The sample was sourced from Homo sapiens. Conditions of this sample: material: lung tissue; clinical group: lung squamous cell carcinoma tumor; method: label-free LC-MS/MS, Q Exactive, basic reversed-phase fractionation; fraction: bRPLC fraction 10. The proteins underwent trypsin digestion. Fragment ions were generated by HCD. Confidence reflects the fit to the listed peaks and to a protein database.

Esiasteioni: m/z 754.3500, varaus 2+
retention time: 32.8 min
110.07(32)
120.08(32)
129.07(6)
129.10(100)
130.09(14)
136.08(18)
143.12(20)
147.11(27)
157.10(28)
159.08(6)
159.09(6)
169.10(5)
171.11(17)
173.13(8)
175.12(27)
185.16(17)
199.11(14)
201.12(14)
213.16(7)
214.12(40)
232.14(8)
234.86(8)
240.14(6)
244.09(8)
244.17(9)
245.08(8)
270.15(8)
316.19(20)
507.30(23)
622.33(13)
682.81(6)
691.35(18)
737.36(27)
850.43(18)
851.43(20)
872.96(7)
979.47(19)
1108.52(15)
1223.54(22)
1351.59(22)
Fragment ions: {"y1 +R": 175.12, "y2 +G": 232.14, "y4 +FK": 507.30, "y5 +D": 622.33, "y6 +D": 737.36, "y7 +I": 850.43, "y8 +E": 979.47, "y9 +E": 1108.52, "y10 +D": 1223.54, "y12 +GA": 1351.59, "b1 +[Carbamyl]-I": 157.10, "b2 +G": 214.12, "a1": 129.10, "GA internal": 129.07, "GAD internal": 244.09, "DE internal": 245.08, "imm(F)": 120.08}
Leading candidate: [Carbamyl]-IGADEEIDDFKGR, fairly confident
Modified residues: carbamylation on the N-terminus; Calculated mass: 1506.6951 Da; Precursor error: -6.4 ppm; Residues whose order the peaks leave open: F10-K11